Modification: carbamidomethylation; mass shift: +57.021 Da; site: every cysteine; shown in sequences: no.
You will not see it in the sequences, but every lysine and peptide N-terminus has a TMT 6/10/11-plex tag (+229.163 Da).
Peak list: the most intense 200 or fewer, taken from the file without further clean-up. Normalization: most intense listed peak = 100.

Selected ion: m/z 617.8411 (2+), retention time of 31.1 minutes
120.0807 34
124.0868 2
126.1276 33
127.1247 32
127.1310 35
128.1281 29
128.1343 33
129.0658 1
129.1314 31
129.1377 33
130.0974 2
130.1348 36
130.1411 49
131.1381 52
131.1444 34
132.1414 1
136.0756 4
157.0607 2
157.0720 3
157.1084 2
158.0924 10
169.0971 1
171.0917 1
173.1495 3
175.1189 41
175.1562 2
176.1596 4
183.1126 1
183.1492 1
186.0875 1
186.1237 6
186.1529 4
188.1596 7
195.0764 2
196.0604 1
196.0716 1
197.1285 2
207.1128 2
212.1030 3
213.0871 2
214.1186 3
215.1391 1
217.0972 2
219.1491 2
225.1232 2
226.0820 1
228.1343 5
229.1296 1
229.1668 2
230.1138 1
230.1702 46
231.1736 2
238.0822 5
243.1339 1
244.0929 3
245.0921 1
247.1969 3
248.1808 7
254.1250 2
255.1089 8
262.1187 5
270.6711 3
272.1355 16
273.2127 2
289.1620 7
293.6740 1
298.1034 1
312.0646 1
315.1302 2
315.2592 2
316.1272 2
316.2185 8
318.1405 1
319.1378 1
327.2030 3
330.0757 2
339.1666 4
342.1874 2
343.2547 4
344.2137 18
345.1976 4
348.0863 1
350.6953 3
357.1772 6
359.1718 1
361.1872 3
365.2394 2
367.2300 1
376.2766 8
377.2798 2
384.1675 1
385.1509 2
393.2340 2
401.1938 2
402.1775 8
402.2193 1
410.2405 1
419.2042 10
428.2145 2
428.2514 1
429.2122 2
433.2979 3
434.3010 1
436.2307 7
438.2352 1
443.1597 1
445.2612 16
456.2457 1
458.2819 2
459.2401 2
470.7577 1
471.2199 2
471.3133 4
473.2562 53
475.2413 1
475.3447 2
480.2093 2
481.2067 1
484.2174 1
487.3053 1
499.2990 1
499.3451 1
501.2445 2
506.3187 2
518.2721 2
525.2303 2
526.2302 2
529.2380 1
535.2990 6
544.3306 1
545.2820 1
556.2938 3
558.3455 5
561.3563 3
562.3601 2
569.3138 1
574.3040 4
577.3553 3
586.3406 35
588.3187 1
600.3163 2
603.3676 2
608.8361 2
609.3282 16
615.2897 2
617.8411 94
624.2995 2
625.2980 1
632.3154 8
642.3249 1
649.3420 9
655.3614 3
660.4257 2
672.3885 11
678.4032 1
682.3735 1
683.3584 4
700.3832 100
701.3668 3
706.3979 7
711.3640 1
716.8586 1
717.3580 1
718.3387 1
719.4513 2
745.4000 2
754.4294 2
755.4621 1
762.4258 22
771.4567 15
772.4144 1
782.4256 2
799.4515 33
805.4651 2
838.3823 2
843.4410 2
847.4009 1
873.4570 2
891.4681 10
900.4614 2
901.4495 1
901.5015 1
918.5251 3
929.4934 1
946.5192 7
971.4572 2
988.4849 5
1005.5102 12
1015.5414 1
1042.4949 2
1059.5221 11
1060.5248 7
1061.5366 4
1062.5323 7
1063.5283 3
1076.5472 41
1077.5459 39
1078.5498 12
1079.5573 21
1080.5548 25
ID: NELNVFNR
How sure: very high, 99%
Modified residues: only the fixed ones | Monoisotopic mass: 1233.6669 Da | Explained intensity: 71% | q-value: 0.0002 | Species: Rattus norvegicus | Precursor neutral mass: 1233.668 Da
Marked peaks:
120.0807: immonium F
126.1276: tag reporter
127.1247: tag reporter
127.1310: tag reporter
128.1281: tag reporter
128.1343: tag reporter
129.1314: tag reporter
129.1377: tag reporter
130.1348: tag reporter
130.1411: tag reporter
131.1381: tag reporter
131.1444: tag reporter
132.1414: tag reporter isotope
157.1084: y1-H2O
158.0924: y1-NH3
175.1189: y1
186.1237: NV-CO internal
214.1186: NV internal
215.1391: EL-CO internal
225.1232: EL-H2O internal
228.1343: LN internal
230.1702: cleaved tag
231.1736: cleaved tag isotope
243.1339: EL internal
262.1187: FN internal
272.1355: y2-NH3
289.1620: y2
316.2185: a1
327.2030: LNV internal
339.1666: ELN-H2O internal
344.2137: b1
357.1772: ELN internal
361.1872: NVF internal
419.2042: y3-NH3
436.2307: y3
445.2612: a2
456.2457: ELNV internal
473.2562: b2
518.2721: y4-NH3
535.2990: y4
558.3455: a3
569.3138: b3-NH3
586.3406: b3
608.8361: parent-H2O(2+)
609.3282: parent-NH3(2+)
617.8411: parent(2+)
632.3154: y5-NH3
649.3420: y5
672.3885: a4
682.3735: b4-H2O
683.3584: b4-NH3
700.3832: b4
745.4000: y6-NH3
762.4258: y6
771.4567: a5
782.4256: b5-NH3
799.4515: b5
873.4570: y7-H2O
891.4681: y7
918.5251: a6
929.4934: b6-NH3
946.5192: b6

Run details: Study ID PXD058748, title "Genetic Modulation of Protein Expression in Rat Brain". The biological source of the sample is Rattus norvegicus. Protease: trypsin. Precursors were fragmented using HCD; instrument: Orbitrap Fusion.